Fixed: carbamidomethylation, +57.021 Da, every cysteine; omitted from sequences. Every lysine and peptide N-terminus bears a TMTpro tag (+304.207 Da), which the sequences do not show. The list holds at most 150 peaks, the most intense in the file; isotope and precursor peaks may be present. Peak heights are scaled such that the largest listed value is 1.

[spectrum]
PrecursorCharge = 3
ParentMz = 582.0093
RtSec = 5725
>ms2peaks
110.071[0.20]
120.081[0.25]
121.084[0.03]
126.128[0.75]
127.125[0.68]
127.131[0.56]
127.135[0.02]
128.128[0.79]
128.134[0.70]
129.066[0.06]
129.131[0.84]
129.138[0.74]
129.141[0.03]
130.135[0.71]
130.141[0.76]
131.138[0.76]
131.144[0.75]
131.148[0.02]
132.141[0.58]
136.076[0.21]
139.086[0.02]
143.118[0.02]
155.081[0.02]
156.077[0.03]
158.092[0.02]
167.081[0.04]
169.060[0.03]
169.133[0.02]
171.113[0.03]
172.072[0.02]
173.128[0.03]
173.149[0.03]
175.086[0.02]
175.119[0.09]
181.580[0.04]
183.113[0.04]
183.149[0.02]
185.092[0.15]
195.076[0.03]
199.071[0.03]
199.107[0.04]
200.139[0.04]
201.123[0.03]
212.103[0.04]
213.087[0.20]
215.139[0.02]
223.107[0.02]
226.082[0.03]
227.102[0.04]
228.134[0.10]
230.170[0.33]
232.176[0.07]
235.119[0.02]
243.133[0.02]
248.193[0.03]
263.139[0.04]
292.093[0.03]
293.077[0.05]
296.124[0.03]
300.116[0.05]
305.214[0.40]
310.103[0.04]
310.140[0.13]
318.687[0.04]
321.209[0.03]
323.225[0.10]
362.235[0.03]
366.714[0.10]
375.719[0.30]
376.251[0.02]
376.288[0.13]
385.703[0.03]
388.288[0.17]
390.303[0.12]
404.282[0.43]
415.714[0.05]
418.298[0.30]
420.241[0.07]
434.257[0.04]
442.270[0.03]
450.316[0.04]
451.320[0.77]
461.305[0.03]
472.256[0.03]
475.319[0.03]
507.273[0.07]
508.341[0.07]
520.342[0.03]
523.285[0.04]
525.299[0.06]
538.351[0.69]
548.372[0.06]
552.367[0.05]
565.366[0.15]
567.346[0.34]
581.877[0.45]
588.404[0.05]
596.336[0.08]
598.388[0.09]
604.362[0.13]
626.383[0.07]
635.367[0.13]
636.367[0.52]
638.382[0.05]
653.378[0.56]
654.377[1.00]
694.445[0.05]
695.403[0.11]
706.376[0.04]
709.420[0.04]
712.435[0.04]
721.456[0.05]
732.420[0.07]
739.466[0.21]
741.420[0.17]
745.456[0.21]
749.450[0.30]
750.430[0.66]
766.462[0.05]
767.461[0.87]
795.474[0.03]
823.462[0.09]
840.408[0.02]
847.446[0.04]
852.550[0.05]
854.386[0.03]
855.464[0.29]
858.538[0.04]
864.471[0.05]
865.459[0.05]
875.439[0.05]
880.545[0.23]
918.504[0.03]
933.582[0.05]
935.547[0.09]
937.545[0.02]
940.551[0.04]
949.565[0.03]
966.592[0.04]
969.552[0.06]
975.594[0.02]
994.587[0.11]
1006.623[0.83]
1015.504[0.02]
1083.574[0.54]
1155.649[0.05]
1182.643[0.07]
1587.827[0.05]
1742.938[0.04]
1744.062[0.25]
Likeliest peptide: VYSLLNPDSK
Certainty: 0.99
Calculated monoisotopic mass: 1743.0064 Da; Precursor mass error: -0.2 ppm; Cleavages seen: 9 of 9; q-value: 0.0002; Protein's organism: Mus musculus
Assigned peaks: 126.128: reporter; 127.125: reporter; 127.131: reporter; 127.135: reporter; 128.128: reporter; 128.134: reporter; 129.131: reporter; 129.138: reporter; 129.141: reporter; 130.135: reporter; 130.141: reporter; 131.138: reporter; 131.144: reporter; 131.148: reporter; 132.141: reporter; 136.076: imm. Y; 173.128: internal SL-CO; 183.113: internal SL-H2O; 185.092: internal PD-CO; 200.139: internal LN-CO; 201.123: internal SL; 212.103: internal NP; 213.087: internal PD; 228.134: internal LN; 300.116: internal PDS; 305.214: whole tag; 366.714: y4-H2O^2; 375.719: y4^2; 376.288: a1; 404.282: b1; 451.320: y1; 520.342: y2-H2O; 538.351: y2; 567.346: b2; 626.383: a3; 635.367: y3-H2O; 636.367: b3-H2O; 653.378: y3; 654.377: b3; 732.420: y4-H2O; 739.466: a4; 749.450: b4-H2O; 750.430: y4; 767.461: b4; 847.446: y5-NH3; 852.550: a5; 864.471: y5; 880.545: b5; 966.592: a6; 994.587: b6

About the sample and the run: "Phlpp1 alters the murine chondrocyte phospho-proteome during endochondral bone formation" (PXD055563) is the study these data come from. Organism: Mus musculus. Sample conditions: material: chondrocytes; extract: total protein (unenriched); fraction: 05. The digesting enzyme was trypsin. The data come from Orbitrap Fusion Lumos.